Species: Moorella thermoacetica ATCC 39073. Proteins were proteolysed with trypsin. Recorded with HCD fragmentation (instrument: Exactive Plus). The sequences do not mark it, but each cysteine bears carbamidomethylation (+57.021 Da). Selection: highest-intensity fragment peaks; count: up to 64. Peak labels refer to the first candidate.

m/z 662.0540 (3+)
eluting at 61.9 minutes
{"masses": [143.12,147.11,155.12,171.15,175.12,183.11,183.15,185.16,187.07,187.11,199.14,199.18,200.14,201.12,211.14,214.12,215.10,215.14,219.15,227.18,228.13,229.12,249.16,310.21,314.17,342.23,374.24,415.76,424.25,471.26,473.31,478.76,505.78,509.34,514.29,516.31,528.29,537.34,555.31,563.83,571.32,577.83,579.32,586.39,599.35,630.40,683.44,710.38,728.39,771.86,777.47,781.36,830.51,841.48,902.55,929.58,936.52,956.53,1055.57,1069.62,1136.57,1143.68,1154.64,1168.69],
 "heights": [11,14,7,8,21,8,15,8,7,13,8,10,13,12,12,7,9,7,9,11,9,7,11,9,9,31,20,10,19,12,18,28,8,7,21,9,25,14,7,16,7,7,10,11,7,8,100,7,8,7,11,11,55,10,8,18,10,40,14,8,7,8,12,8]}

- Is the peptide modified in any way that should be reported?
  No, none.

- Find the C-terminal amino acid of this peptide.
  Lysine (K)

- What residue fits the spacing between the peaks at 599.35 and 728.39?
  Spacing 129.04 -> glutamate (E), residue mass 129.04.

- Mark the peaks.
  147.11 (y1), 171.15 (int(VV-28)), 183.11 (b2-17), 183.15 (int(PL-28)), 187.11 (int(DV-28)), 199.14 (int(VV)), 200.14 (b2), 211.14 (int(PL)), 214.12 (int(VN)), 215.10 (int(DV)), 228.13 (int(NI)), 310.21 (int(PLV)), 314.17 (int(DVV)), 342.23 (y6^2+), 374.24 (y3), 415.76 (y7^2+), 424.25 (int(PLVN)), 471.26 (b5), 473.31 (y4), 478.76 (b9^2+), 528.29 (b10^2+), 537.34 (int(PLVNI)), 563.83 (y10-17^2+), 577.83 (b11^2+), 586.39 (y5), 599.35 (b6), 683.44 (y6), 710.38 (b7-18), 728.39 (b7), 830.51 (y7), 841.48 (b8), 929.58 (y8), 1055.57 (b10), 1143.68 (y10), 1154.64 (b11)

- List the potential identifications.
  KAAAEKEIDVVFPLVNIK [near certain]